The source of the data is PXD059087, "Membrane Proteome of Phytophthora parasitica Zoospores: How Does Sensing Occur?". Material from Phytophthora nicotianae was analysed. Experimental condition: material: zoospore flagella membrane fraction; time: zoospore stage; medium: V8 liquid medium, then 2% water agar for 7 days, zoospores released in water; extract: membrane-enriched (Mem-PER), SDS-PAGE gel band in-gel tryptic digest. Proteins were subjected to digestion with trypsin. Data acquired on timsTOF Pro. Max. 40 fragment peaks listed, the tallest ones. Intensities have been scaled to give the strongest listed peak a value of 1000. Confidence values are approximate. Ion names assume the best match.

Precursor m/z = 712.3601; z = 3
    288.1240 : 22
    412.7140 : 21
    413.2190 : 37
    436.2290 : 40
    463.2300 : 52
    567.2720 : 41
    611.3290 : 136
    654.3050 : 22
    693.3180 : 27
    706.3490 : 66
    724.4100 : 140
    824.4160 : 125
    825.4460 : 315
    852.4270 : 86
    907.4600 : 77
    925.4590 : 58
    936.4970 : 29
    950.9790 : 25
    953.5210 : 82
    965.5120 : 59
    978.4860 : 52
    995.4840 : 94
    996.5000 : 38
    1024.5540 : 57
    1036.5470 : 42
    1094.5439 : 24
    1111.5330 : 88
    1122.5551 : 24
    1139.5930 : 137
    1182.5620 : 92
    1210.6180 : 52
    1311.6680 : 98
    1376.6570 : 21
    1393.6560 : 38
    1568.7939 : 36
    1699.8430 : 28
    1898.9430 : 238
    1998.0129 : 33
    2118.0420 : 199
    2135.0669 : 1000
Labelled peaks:
| m/z | ion |
|---|---|
| 412.7140 | b9^2 |
| 436.2290 | b5 |
| 463.2300 | b10^2 |
| 567.2720 | b6 |
| 611.3290 | y5 |
| 654.3050 | b7 |
| 693.3180 | b8-H2O |
| 706.3490 | b15^2 |
| 724.4100 | y6 |
| 824.4160 | b9 |
| 825.4460 | y7 |
| 907.4600 | b10-H2O |
| 925.4590 | b10 |
| 936.4970 | y8-NH3 |
| 953.5210 | y8 |
| 978.4860 | b11-H2O |
| 996.5000 | b11 |
| 1024.5540 | y9 |
| 1111.5330 | b12 |
| 1122.5551 | y10-NH3 |
| 1139.5930 | y10 |
| 1182.5620 | b13 |
| 1210.6180 | y11 |
| 1311.6680 | y12 |
| 1393.6560 | b15-H2O |
| 1568.7939 | y15 |
| 1699.8430 | y16 |
| 1898.9430 | y19 |
| 1998.0129 | y20 |
| 2135.0669 | precursor |
Proposed peptide: HVGAAMSGITADAQTLIDHAR
Estimated probability: 0.99
Runners-up: none found
Mods: none
Calculated monoisotopic mass: 2134.0589 Da
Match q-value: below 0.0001
Measured neutral mass: 2134.058 Da
Order not shown by the fragments: G3-A5, G8-I9, I17-R21